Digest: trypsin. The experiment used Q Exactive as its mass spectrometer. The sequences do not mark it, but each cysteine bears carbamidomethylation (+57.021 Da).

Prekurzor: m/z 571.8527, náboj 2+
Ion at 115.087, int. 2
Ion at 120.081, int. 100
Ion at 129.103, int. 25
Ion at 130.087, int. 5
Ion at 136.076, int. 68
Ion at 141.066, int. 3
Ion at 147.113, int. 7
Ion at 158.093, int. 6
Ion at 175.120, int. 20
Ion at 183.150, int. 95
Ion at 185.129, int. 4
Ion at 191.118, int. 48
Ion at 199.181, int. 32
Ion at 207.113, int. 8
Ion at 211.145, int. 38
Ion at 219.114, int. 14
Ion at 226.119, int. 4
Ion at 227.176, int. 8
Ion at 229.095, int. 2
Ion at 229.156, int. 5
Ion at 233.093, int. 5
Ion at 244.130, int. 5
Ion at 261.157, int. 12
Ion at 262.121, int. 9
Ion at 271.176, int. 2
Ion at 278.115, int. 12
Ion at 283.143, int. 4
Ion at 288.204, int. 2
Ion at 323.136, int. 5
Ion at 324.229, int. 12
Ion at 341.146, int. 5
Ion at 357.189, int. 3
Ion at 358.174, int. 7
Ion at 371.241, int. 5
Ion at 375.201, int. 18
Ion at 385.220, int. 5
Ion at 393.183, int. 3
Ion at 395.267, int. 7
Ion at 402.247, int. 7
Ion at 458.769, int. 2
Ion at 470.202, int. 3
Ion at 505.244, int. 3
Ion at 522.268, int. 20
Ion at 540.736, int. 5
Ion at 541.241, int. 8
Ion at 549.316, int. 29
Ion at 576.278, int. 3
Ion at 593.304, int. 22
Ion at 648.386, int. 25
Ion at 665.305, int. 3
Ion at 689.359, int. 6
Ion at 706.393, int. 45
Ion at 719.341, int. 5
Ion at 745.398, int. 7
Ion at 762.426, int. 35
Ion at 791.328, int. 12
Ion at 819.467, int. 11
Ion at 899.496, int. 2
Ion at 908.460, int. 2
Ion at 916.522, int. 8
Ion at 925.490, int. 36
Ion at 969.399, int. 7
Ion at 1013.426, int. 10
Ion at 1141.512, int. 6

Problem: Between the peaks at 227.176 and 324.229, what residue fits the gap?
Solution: Gap 97.053: proline (P), residue mass 97.053.

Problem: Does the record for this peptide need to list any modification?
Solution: Nope.

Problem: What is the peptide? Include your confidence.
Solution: {"LLPILAFNNK": "high, 99%"}

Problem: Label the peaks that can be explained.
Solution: immonium F (120.081), y1-H2O (129.103), y1-NH3 (130.087), y1 (147.113), a2 (199.181), b2 (227.176), y2-NH3 (244.130), y2 (261.157), b3 (324.229), y3-H2O (357.189), y3-NH3 (358.174), y3 (375.201), internal PILA (395.267), y8(2+) (458.769), y4-NH3 (505.244), y4 (522.268), y5-NH3 (576.278), y5 (593.304), y6-NH3 (689.359), y6 (706.393), y7 (819.467), y8-NH3 (899.496), y8 (916.522)
Further peaks fit a co-eluting peptide: AFYNVFNLR [z=2] - y1 (175.120), b2 (219.114), y2 (288.204), y3 (402.247), y4 (549.316), y5 (648.386), y6 (762.426), y7 (925.490)